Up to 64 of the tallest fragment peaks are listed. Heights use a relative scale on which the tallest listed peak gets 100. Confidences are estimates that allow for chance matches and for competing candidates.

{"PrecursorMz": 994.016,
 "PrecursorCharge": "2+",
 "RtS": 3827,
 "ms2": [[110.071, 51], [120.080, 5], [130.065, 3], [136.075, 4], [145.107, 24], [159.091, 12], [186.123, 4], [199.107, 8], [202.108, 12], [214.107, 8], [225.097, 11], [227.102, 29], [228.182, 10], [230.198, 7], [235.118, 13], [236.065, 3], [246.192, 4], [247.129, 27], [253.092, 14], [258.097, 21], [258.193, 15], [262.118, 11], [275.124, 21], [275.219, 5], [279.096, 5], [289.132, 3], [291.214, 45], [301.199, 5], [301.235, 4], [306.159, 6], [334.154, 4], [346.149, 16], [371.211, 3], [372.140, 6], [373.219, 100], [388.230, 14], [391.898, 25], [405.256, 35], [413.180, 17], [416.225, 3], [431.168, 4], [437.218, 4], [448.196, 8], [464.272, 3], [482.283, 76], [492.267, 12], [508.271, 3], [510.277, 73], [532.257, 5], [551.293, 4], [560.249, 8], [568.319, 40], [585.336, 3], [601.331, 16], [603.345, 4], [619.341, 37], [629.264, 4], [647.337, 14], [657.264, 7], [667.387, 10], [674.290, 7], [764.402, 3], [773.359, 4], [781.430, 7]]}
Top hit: [iTRAQ4plex]-LDHHPEWFNVYNK[iTRAQ4plex]
How sure: 99%
Could also be: none
Monoisotopic mass: 1985.9992 Da; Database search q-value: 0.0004; Protein match: Pterin-4-alpha-carbinolamine dehydratase (PCBD1, P61457); Taxon: Homo sapiens; Order taken from the database: P5-E6, W7-F8
Matched peaks: 291.214: y1, 405.256: y2, 568.319: y3, 667.387: y4, 781.430: y5, 258.193: b1, 373.219: b2, 510.277: b3, 647.337: b4, 437.218: b6++, 388.230: y2-NH3, 551.293: y3-NH3, 764.402: y5-NH3, 492.267: b3-H2O, 230.198: a1, 482.283: a3, 619.341: a4, 199.107: internal-PE-CO, 225.097: internal-DH-CO, 227.102: internal-PE, 235.118: internal-HP, 247.129: internal-HH-CO, 253.092: internal-DH, 262.118: internal-FN, 275.124: internal-HH, 306.159: internal-WF-CO, 334.154: internal-WF, 413.180: internal-PEW, 448.196: internal-WFN, 560.249: internal-PEWF, 674.290: internal-PEWFN, 773.359: internal-PEWFNV, 110.071: H immonium, 120.080: F immonium, 136.075: Y immonium, 159.091: W immonium, 145.107: intact tag

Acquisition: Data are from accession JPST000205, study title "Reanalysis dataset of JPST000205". In terms of species, the sample is from Homo sapiens. Quantitative proteomics comparing a metastatic clone of the colorectal cancer cell line HCT116 with its non-metastatic parent clone. Samples were iTRAQ 4-plex labelled (metastatic: 116/117. Sample details: strain: HCT116; material: cells; health: colorectal cancer; itraq mix: metastatic clone (116, 117) vs non-metastatic parent clone (114, 115). Cleavage enzyme: trypsin. The data come from LTQ Orbitrap Velos.